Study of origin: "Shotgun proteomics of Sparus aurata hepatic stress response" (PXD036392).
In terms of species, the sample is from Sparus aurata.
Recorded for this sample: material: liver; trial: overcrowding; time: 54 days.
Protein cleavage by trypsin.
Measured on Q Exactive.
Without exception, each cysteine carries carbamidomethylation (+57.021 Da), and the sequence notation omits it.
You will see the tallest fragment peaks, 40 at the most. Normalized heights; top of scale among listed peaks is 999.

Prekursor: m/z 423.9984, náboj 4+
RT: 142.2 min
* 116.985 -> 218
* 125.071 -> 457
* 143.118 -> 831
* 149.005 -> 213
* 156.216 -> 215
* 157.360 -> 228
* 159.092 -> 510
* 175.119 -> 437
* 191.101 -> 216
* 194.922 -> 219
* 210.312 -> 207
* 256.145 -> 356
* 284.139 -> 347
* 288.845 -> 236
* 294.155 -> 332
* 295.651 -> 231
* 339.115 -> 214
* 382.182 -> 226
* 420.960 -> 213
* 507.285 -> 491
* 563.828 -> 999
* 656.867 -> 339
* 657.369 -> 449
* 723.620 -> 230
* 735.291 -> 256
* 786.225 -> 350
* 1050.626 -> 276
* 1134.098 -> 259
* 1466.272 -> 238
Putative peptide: GLIPWLGHVLEFRR, 90%
Modified residues: none
Source protein: Cytochrome P450 family 8 subfamily B member 1, tandem duplicate 3 (CYP8B1, A0A671Y8T3)
Position in protein: 38-51
Taxon: Sparus aurata
Observed mass: 1691.964 Da
Fragment annotation: a2+ at 143.118, Imm-W at 159.092, y1+ at 175.119, int. GHV at 294.155, y4-NH3++ at 295.651, y8++ at 507.285, y9++ at 563.828, y10++ at 656.867, y10++ 13C at 657.369